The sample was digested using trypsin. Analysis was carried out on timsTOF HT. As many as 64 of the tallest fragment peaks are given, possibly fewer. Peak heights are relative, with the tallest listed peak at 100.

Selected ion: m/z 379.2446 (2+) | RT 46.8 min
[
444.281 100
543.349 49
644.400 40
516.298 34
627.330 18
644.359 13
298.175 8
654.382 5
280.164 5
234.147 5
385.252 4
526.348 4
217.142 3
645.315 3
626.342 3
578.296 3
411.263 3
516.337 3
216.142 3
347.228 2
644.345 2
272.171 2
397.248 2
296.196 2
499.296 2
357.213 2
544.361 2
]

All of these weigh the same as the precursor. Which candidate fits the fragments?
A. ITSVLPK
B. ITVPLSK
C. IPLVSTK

Candidate B: ITVPLSK. Series b and y, matched ions: 2 for A, 6 for B and 1 for C.

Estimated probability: 99%
Fragment matches: 234.15 y(2) | 347.23 y(3) | 444.28 y(4) | 543.35 y(5) | 644.40 y(6) | 411.26 b(4) | 296.20 b(3)-H2O | 280.16 internal-TVP-H2O | 298.18 internal-TVP | 397.25 internal-VPLS